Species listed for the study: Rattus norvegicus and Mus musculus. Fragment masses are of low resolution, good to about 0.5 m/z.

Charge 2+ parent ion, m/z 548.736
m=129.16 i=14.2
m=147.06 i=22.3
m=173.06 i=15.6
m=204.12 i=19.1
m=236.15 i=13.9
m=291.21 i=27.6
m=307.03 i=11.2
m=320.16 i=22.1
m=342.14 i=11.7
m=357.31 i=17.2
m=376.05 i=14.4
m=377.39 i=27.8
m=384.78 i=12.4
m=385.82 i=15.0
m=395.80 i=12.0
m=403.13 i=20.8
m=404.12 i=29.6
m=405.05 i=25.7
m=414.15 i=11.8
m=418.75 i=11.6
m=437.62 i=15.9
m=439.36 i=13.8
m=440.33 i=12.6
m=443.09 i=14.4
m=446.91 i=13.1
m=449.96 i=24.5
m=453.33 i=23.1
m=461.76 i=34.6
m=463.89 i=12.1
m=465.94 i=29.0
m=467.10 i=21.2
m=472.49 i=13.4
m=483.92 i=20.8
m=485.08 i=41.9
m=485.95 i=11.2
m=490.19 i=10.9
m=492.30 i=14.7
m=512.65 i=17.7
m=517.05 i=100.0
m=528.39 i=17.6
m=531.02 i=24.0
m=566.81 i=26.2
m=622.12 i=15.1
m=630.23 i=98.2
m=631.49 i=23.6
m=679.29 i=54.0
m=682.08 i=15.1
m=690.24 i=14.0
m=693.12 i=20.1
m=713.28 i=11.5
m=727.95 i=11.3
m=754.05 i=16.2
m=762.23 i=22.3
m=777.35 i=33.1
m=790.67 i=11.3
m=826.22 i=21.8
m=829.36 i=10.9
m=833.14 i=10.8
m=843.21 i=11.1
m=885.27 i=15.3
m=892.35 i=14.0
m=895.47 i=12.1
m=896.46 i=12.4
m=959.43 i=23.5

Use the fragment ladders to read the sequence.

Precursor m/z = 548.736, charge = 2+, neutral mass = 1095.457 Da.

Beginning at water plus a proton (19.018), read the y ions from the C-terminus:
y1 147.06: +128.04 = K/Q
y2 204.12: +57.06 = G
y3 291.21: +87.09 = S
y4 404.12: +112.91 = L/I
y6 630.23: +226.11 = perhaps E + P, or L/I + L/I (order unknown)
y7 777.35: +147.12 = a gap consistent with F, or M(+15.99)
y8 892.35: +115.00 = D
Step from the final y ion to the whole peptide (MH+): 204.11 = perhaps C + T, or F + G, or G + M(+15.99) (order unknown)

b series (read from the N-terminus; start 1.007, a proton):
b? 320.16: +319.15 = perhaps R + Y (order unknown)
b? 693.12: +372.96 = an open gap

Putting the steps together: (204.11 Da)D(147.12 Da)(226.11 Da)LSG(K/Q). This is not a full sequence. Read L as L or I.

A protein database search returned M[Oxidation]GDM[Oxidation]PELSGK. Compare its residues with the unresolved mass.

The gap of 204.11 is M[Oxidation]G, calculated 204.057.
The gap of 147.12 is M[Oxidation], calculated 147.035.
The gap of 226.11 is PE, calculated 226.095.
The whole peptide comes to 1095.458 Da, against 1095.457 measured.

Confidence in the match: firm
Peak identities: 147.06 y1 | 204.12 y2 | 291.21 y3 | 404.12 y4 | 630.23 y6 | 777.35 y7 | 892.35 y8 | 446.91 y8(2+) | 320.16 b3 | 693.12 b6 | 129.16 y1-H2O